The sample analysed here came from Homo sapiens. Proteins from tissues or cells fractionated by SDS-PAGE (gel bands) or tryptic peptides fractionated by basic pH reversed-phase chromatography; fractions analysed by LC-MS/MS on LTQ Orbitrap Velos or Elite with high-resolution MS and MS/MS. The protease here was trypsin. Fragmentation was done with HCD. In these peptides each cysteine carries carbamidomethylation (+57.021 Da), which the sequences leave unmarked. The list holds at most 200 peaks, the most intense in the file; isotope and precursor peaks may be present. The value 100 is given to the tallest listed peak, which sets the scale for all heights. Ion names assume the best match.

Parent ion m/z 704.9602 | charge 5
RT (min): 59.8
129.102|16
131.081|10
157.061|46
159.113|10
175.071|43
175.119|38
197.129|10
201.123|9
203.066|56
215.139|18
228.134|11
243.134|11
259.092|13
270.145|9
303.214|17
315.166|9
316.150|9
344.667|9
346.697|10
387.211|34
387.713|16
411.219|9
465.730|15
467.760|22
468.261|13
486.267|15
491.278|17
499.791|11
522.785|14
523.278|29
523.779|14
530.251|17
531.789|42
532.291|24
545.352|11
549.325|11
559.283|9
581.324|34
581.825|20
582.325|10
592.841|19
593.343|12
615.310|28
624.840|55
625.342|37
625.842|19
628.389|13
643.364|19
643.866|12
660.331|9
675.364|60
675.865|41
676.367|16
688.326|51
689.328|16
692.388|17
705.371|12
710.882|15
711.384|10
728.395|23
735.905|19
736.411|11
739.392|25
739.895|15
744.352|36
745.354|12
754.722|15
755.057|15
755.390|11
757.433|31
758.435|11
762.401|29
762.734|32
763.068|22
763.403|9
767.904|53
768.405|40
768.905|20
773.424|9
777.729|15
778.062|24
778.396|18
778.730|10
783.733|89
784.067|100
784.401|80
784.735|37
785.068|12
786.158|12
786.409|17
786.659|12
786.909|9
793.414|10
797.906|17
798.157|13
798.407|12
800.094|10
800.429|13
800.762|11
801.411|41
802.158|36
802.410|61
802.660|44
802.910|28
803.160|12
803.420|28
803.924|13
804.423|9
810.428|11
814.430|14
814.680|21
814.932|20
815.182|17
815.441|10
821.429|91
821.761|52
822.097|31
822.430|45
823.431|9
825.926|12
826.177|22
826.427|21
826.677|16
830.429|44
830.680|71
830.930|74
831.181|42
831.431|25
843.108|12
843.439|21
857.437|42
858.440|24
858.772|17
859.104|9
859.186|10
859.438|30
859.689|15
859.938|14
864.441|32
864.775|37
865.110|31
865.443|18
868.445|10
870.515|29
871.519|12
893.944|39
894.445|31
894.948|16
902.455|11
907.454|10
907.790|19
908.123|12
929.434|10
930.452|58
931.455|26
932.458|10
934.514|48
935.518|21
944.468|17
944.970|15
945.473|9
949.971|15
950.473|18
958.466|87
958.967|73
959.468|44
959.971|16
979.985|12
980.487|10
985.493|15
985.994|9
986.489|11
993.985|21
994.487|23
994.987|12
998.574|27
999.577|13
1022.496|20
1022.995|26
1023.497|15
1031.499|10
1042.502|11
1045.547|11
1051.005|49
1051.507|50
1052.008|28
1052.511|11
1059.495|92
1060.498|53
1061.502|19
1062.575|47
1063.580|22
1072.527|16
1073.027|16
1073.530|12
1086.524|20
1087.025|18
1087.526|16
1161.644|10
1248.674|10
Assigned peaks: 175.07 [a2] | 175.12 [y1] | 201.12 [int(LS)] | 203.07 [b2] | 215.14 [int(EL-CO)] | 228.13 [int(VQ)] | 243.13 [int(EL)] | 259.09 [int(EE)] | 303.21 [y2] | 315.17 [int(SVQ)] | 316.15 [b3] | 344.67 [b6++] | 346.70 [y5++] | 411.22 [y6++] | 465.73 [b8++] | 467.76 [y7++] | 468.26 [y7++ 13C] | 486.27 [int(LSRE)] | 499.79 [y8-CH4SO++] | 522.79 [y8-H2O++] | 523.28 [y8-NH3++] | 523.78 [y8-NH3++ 13C] | 530.25 [b9++] | 531.79 [y8++] | 532.29 [y8++ 13C] | 545.35 [y4] | 549.33 [y9-CH4SO++] | 559.28 [b5] | 581.32 [y9++] | 581.83 [y9++ 13C] | 582.33 [y9++ 13C2] | 592.84 [y10-CH4SO++] | 593.34 [y10-CH4SO++ 13C] | 624.84 [y10++] | 625.34 [y10++ 13C] | 625.84 [y10++ 13C2] | 628.39 [y5-CH4SO] | 643.36 [y11-CH4SO++] | 643.87 [y11-CH4SO++ 13C] | 660.33 [a6] | 675.36 [y11++] | 675.87 [y11++ 13C] | 676.37 [y11++ 13C2] | 688.33 [b6] | 689.33 [b6 13C] | 692.39 [y5] | 710.88 [y12++] | 711.38 [y12++ 13C] | 735.91 [y14-CH4SO++] | 736.41 [y14-CH4SO++ 13C] | 739.39 [y13++] | 739.90 [y13++ 13C] | 754.72 [y20+++] | 755.06 [y20+++ 13C] | 755.39 [y20+++ 13C2] | 757.43 [y6-CH4SO] | 758.44 [y6-CH4SO 13C] | 767.90 [y14++] | 768.41 [y14++ 13C] | 768.91 [y14++ 13C2] | 783.73 [y21+++] | 784.07 [y21+++ 13C] | 784.40 [y21+++ 13C2] | 784.74 [y21+++ 13C3] | 801.41 [b7] | 821.43 [y6] | 822.43 [y6 13C] | 823.43 [y6 13C2] | 859.44 [y16-NH3++] | 859.94 [y16-NH3++ 13C] | 864.44 [y23+++] | 864.78 [y23+++ 13C] | 865.11 [y23+++ 13C2] | 865.44 [y23+++ 13C3] | 870.52 [y7-CH4SO] | 871.52 [y7-CH4SO 13C] | 893.94 [b15++] | 894.45 [b15++ 13C] | 894.95 [b15++ 13C2] | 902.46 [a8] | 907.45 [y24+++] | 907.79 [y24+++ 13C] | 908.12 [y24+++ 13C2] | 930.45 [b8] | 931.46 [b8 13C] | 932.46 [b8 13C2] | 934.51 [y7] | 935.52 [y7 13C] | 958.47 [b16++] | 958.97 [b16++ 13C] | 959.47 [b16++ 13C2] | 959.97 [b16++ 13C3] | 993.99 [b17++] | 994.49 [b17++ 13C] | 994.99 [b17++ 13C2] | 998.57 [y8-CH4SO] | 999.58 [y8-CH4SO 13C] | 1022.50 [b18++] | 1023.00 [b18++ 13C] | 1023.50 [b18++ 13C2] | 1031.50 [a9] | 1042.50 [b19-NH3++] | 1045.55 [y8-NH3] | 1051.01 [b19++] | 1051.51 [b19++ 13C] | 1052.01 [b19++ 13C2] | 1052.51 [b19++ 13C3] | 1059.50 [b9] | 1060.50 [b9 13C] | 1061.50 [b9 13C2] | 1062.58 [y8] | 1063.58 [y8 13C] | 1086.52 [b20++] | 1087.03 [b20++ 13C] | 1087.53 [b20++ 13C2] | 1161.64 [y9] | 1248.67 [y10]
Best hit: SDLSRELEEISERLEEAGGATSVQIEM(ox)NKKR [99%]
Precursor error: +4.9 ppm
Measured neutral mass: 3519.765 Da
Order taken from the database: S1-D2, S4-R5, E12-E15, N28-K29